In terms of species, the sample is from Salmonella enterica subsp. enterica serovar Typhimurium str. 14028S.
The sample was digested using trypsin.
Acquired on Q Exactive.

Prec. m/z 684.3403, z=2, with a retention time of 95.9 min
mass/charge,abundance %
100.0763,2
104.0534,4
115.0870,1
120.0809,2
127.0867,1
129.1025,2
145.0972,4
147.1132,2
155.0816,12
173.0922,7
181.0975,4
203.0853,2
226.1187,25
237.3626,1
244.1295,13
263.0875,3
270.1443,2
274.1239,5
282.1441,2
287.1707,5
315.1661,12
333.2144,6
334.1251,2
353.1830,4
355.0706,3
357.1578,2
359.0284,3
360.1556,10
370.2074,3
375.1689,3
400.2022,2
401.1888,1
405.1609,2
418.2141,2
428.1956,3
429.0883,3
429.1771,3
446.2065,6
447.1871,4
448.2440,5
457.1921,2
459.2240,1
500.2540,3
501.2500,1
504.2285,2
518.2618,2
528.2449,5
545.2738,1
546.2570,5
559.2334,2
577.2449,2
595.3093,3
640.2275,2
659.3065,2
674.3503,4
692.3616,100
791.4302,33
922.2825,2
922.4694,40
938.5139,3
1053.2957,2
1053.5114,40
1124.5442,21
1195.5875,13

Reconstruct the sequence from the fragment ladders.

Precursor: m/z 684.3403; charge: 2+; neutral mass: 1366.666 Da.

Start at 19.018 (water plus a proton) and follow the y series from the C-terminus:
y1 147.1132: +128.0954 = K
y3 333.2144: +186.1012 = a gap (could be S + V, in either order)
y4 448.2440: +115.0296 = D
y5 595.3093: +147.0653 = F
y6 692.3616: +97.0523 = P
y7 791.4302: +99.0686 = V
y8 922.4694: +131.0392 = M
y9 1053.5114: +131.0420 = M
y10 1124.5442: +71.0328 = A
y11 1195.5875: +71.0433 = A
Last y -> MH+ (whole peptide): 172.09 = a gap (could be A + T, in either order)

The b ions, taken from the N-terminus, build up from a proton (1.007):
b2 173.0922: +172.0849 = a gap (could be A + T, in either order)
b3 244.1295: +71.0373 = A
b4 315.1661: +71.0366 = A
b5 446.2065: +131.0404 = M
b6 577.2449: +131.0384 = M

These singly charged ions give only part of the sequence: [172.0849]AAMMVPFD[186.1012]K.

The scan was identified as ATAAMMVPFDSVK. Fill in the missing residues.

172.0849 = AT (calculated 172.085)
186.1012 = SV (calculated 186.100)
Whole peptide: calculated 1366.662 Da, measured 1366.666.

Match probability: 0.99
Labelled peaks: 104.05 = imm. M, 120.08 = imm. F, 129.10 = y1-H2O, 145.10 = a2, 147.11 = y1, 155.08 = b2-H2O, 173.09 = b2, 203.09 = internal AM, 226.12 = b3-H2O, 244.13 = b3, 263.09 = internal MM, 274.12 = internal AAM, 287.17 = a4, 315.17 = b4, 333.21 = y3, 334.13 = internal AMM, 360.16 = internal PFD, 375.17 = internal TAAM, 405.16 = internal AAMM, 418.21 = a5, 428.20 = b5-H2O, 446.21 = b5, 447.19 = internal PFDS, 448.24 = y4, 459.22 = internal VPFD, 546.26 = internal PFDSV, 559.23 = b6-H2O, 577.24 = b6, 595.31 = y5, 674.35 = y6-H2O, 692.36 = y6, 791.43 = y7, 922.47 = y8, 1053.51 = y9, 1124.54 = y10, 1195.59 = y11